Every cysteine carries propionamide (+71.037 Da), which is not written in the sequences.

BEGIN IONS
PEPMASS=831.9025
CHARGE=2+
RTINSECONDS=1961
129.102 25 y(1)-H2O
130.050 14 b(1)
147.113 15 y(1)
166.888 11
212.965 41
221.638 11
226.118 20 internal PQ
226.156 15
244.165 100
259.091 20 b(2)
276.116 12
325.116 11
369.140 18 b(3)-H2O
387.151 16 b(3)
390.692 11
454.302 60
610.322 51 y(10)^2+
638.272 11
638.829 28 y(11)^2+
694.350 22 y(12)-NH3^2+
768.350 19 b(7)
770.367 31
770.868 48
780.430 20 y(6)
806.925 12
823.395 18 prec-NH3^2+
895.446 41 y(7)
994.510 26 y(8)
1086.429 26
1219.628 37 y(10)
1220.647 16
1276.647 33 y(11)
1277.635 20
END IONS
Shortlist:
1. (+27.99)-TEQGPQVDETQFKK, probability 0.75
2. T(+27.99)EQGPQVDETQFKK, probability 0.05
Precursor neutral mass: 1661.790 Da

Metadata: Source organism: Bos taurus. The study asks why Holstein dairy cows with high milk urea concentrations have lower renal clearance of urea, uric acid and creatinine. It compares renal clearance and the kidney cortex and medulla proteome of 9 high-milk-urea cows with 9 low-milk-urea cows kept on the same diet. Recorded for this sample: strain: German Holstein; material: kidney cortex and medulla; medium: total mixed ration, 15% crude protein. Digest: trypsin. Mass spectrometer used: Q Exactive HF.